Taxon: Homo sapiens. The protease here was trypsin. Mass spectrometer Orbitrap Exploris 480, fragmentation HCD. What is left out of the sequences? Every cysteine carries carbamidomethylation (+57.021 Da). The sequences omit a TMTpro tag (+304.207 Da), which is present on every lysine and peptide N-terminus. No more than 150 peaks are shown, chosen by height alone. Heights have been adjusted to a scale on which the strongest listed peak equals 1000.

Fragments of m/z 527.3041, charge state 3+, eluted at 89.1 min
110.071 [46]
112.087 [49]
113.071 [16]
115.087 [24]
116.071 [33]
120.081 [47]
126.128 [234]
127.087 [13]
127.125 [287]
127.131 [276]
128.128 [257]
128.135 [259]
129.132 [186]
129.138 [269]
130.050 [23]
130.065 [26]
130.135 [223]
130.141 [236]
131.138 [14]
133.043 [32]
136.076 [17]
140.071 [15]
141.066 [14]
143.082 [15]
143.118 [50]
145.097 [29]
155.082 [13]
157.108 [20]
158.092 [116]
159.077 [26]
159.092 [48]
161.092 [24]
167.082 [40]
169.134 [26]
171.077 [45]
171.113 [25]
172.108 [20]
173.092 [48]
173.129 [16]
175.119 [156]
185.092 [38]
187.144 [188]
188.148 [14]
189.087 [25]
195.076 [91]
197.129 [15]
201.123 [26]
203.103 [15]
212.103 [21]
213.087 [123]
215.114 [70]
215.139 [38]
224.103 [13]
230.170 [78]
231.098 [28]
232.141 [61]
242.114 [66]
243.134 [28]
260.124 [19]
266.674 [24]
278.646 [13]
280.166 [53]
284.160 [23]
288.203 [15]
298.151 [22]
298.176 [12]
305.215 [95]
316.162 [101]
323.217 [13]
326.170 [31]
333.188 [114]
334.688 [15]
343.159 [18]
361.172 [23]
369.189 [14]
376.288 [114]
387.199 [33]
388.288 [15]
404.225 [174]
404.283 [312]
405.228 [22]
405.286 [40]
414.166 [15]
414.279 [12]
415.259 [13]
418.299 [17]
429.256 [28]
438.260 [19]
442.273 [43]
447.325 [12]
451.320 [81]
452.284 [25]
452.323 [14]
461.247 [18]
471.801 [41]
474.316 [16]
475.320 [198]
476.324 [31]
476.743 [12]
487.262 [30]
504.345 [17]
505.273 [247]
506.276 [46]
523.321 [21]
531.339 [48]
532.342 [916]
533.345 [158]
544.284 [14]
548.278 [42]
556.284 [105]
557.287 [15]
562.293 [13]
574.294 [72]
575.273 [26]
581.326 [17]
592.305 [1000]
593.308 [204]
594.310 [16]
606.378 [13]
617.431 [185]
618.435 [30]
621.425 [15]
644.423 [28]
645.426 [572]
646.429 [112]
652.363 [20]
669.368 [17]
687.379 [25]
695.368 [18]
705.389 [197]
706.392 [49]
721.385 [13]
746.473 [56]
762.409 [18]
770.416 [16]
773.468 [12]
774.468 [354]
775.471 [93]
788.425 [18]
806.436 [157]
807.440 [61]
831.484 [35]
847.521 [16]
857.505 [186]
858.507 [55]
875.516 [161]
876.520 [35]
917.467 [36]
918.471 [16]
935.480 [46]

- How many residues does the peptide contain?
  Length: 13 residues.

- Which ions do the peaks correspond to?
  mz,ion
112.087,R-NH3 immonium
126.128,reporter ion
127.125,reporter ion
127.131,reporter ion
128.128,reporter ion
128.135,reporter ion
129.132,reporter ion
129.138,reporter ion
130.135,reporter ion
130.141,reporter ion
131.138,reporter ion
141.066,int. TG-H2O
143.118,int. GL-CO
145.097,int. TA-CO
155.082,int. TA-H2O
157.108,y1-H2O
158.092,y1-NH3
159.077,int. TG
161.092,int. ST-CO
171.077,int. ST-H2O
171.113,int. GL
173.092,int. TA
173.129,int. IS-CO
175.119,y1
187.144,int. TI-CO
188.148,int. TI-CO isotope
189.087,int. ST
197.129,int. TI-H2O
201.123,int. IS
203.103,int. ET-CO
213.087,int. ET-H2O
215.114,y2-NH3
215.139,int. TI
231.098,int. ET
232.141,y2
242.114,int. STA-H2O
243.134,int. LE
260.124,int. STA
305.215,tag ion
316.162,y3-NH3
333.188,y3
361.172,int. STAT
376.288,a1
387.199,y4-NH3
404.225,y4
404.283,b1
405.228,y4 isotope
405.286,b1 isotope
447.325,a2
475.320,b2
476.324,b2 isotope
487.262,y5-H2O
504.345,a3
505.273,y5
506.276,y5 isotope
532.342,b3
533.345,b3 isotope
574.294,y6-H2O
575.273,y6-NH3
592.305,y6
593.308,y6 isotope
594.310,y6 2nd isotope
617.431,a4
618.435,a4 isotope
645.426,b4
646.429,b4 isotope
687.379,y7-H2O
705.389,y7
706.392,y7 isotope
746.473,a5
774.468,b5
775.471,b5 isotope
788.425,y8-H2O
806.436,y8
807.440,y8 isotope
847.521,a6
857.505,b6-H2O
858.507,b6-H2O isotope
875.516,b6
876.520,b6 isotope
917.467,y9-H2O
918.471,y9-H2O isotope
935.480,y9

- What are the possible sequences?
  1) VAGLETISTATGR - 0.99

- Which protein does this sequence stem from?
  Delta(14)-sterol reductase TM7SF2 (TM7SF2, O76062), residues 323 to 335.